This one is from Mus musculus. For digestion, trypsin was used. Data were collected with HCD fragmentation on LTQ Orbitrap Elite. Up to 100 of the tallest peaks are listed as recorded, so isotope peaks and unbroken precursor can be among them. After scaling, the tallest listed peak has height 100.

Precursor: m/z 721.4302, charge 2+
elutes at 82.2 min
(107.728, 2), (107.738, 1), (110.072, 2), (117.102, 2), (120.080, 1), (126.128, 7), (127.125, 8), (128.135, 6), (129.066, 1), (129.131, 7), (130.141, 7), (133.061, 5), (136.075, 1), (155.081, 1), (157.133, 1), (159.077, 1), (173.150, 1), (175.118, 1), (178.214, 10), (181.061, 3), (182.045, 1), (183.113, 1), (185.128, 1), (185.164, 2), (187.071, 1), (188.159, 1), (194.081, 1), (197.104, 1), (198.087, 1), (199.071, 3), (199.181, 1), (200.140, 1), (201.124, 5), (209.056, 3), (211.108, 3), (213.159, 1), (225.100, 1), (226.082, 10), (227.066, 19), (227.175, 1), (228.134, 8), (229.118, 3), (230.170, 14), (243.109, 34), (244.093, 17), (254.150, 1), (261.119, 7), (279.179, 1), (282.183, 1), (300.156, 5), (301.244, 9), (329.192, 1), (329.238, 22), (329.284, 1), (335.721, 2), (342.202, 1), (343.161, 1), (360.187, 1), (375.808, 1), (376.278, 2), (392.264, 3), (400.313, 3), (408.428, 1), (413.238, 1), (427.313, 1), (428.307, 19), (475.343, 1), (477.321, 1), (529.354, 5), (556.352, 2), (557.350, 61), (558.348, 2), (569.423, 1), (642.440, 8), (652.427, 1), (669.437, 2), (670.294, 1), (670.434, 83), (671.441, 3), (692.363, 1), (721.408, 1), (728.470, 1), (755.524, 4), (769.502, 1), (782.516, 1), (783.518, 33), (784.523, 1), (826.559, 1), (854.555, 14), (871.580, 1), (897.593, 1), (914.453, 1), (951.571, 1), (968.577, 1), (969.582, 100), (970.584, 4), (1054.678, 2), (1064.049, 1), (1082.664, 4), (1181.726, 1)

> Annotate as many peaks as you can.
mz,ion
969.582,b(7)
670.434,b(4)
557.350,b(3)
243.109,y(2)-H2O
783.518,b(5)
329.238,b(1)
428.307,b(2)
244.093,y(2)-NH3
230.170,tag ion
854.555,b(6)
301.244,a(1)
228.134,internal VQ
127.125,tag reporter
642.440,a(4)
261.119,y(2)
126.128,tag reporter
130.141,tag reporter
129.131,tag reporter
128.135,tag reporter
300.156,internal LAD
133.061,y(1)
529.354,a(3)
201.124,internal VE-CO
970.584,b(7) iso1
1082.664,b(8)
755.524,a(5)
229.118,internal VE
400.313,a(2)
211.108,internal VE-H2O
671.441,b(4) iso1
185.164,internal IV-CO
558.348,b(3) iso1
784.523,b(5) iso1
187.071,internal AD
652.427,b(4)-H2O
185.128,internal LA
951.571,b(7)-H2O
413.238,internal LLAD
342.202,internal VEL
343.161,y(3)-NH3
213.159,internal IV
227.175,internal LL
360.187,y(3)
200.140,internal VQ-CO
157.133,internal LA-CO
826.559,a(6)
199.181,internal LL-CO
1181.726,b(9)
159.077,internal AD-CO

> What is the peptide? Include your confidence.
(+229.16)-VVELLADIVQN (0.99)

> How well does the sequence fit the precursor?
Referenced to the computed m/z of 721.4268, the error is +4.7 ppm.

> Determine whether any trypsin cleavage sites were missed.
Zero.

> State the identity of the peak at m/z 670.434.
The identity of the m/z 670.434 peak is b(4): the first 4 residues (VVEL), charge 1+.